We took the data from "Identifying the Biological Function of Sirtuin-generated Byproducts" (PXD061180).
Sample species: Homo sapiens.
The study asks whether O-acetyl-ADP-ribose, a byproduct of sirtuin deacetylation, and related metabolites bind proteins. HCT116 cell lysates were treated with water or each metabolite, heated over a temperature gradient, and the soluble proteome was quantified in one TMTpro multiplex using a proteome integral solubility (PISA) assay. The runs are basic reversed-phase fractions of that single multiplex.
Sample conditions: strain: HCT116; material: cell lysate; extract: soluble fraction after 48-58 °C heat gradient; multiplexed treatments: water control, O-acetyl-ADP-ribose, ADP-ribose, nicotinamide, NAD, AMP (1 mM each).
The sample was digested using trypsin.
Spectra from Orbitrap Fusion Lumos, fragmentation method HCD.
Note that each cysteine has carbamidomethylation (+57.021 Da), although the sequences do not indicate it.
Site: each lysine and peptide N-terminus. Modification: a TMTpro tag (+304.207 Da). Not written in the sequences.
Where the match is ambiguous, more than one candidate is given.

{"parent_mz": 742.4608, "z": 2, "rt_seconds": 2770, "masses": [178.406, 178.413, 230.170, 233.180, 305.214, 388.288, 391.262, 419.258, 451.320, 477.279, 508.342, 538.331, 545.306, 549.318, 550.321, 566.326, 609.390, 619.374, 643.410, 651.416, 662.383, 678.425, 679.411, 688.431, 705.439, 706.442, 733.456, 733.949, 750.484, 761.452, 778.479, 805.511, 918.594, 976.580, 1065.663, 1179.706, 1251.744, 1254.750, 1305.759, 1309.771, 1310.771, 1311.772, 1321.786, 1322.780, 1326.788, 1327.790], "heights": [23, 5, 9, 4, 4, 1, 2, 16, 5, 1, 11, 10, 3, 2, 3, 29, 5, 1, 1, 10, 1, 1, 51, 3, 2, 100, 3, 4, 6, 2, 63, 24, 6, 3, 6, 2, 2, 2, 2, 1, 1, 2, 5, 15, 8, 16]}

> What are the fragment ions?
m/z 706.442: y4
m/z 778.479: b4
m/z 679.411: b3
m/z 566.326: b2
m/z 805.511: y5
m/z 419.258: b1
m/z 508.342: y2
m/z 651.416: a3
m/z 538.331: a2
m/z 750.484: a4
m/z 918.594: y6
m/z 1065.663: y7
m/z 609.390: y3
m/z 451.320: y1
m/z 733.949: parent-NH3++
m/z 305.214: tag ion
m/z 688.431: y4-H2O
m/z 733.456: parent-H2O++
m/z 976.580: b6
m/z 761.452: b4-NH3
m/z 391.262: a1
m/z 662.383: b3-NH3

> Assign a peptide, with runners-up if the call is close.
NFIVPTGK
How sure: confident, 99%

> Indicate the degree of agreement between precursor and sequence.
Computed m/z 742.4600, giving +1.0 ppm error.

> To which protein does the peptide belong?
Far upstream element-binding protein 1 (FUBP1, Q96AE4), residues 380 to 387.